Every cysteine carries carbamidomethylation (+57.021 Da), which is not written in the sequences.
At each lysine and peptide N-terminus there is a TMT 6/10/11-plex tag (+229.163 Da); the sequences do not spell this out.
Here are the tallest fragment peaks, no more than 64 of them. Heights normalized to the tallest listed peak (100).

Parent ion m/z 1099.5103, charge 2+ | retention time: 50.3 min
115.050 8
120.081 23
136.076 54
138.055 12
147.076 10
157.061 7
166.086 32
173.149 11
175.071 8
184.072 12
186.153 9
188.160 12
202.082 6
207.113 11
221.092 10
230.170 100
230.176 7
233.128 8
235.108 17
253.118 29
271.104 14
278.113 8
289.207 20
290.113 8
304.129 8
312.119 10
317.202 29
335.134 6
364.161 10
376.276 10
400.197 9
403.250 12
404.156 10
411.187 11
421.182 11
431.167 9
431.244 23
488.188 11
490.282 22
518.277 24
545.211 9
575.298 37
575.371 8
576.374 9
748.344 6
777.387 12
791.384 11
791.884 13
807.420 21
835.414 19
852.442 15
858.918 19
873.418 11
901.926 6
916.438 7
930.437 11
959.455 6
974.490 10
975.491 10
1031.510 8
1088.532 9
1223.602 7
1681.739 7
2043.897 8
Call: no reliable match

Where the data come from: Species of origin: Homo sapiens. The sample: run type: fraction series; material: cells; fraction: 2. Digestion enzyme: trypsin. Acquisition: HCD on Q Exactive HF.